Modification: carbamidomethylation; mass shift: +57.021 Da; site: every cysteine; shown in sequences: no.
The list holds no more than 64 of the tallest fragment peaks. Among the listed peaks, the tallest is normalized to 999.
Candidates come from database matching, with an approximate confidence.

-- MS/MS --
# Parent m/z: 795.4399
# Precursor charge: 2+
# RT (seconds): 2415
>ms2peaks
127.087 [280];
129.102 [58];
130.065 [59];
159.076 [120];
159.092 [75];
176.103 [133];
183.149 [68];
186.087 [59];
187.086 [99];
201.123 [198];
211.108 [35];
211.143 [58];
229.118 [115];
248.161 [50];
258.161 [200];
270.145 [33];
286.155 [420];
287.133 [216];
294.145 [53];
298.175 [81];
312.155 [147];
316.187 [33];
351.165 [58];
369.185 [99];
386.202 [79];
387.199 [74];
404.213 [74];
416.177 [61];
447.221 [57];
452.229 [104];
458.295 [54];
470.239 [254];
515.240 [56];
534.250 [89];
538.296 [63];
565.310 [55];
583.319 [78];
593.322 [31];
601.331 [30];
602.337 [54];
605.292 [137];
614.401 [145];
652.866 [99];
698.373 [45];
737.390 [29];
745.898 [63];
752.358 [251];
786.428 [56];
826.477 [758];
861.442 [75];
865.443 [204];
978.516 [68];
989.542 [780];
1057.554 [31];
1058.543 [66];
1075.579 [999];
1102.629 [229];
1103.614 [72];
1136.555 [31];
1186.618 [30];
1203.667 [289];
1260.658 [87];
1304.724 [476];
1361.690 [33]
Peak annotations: y2 +TK 248.161, y4 +PL 458.295, y5 +R 614.401, y7 +PD 826.477, y8 +Y 989.542, y9 +I 1102.629, y10 +T 1203.667, y10++ 602.337, y11 +T 1304.724, y11++ 652.866, y12++ +W 745.898, b2 +VW 286.155, b3 +T 387.199, b5 +TI 601.331, b7 +YP 861.442, y1-H2O 129.102, y12-NH3++ 737.390, b3-H2O 369.185, b4-H2O 470.239, b5-H2O 583.319, a2 258.161, p-H2O++ 786.428, internal-PL-CO 183.149, internal-PL 211.143, internal-TTI-H2O 298.175, internal-TTI 316.187, immonium W 159.092
Candidates:
1) VWTTIYPDRPLTK (firm, 99%)
Mods: none | Precursor error: +2.5 ppm | Explained intensity: 52% | Bond coverage: 10 of 12 | Taxon: Amycolatopsis mediterranei | Stretches of unproven order: P10-L11, T12-K13
Looks chimeric with: EVTGQPILFASNGEK, charge 2, m/z 795.41; its peaks: b2 229.118, y4 447.221, y5 534.250, y6 605.292, y7 752.358, y8 865.443, y10 1075.579, y12 1260.658

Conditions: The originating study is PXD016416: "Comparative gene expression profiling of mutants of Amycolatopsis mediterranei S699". The biological material was derived from Amycolatopsis mediterranei S699. Recorded for this sample: material: cells. Cleavage enzyme: trypsin. Instrument for these spectra: Q Exactive.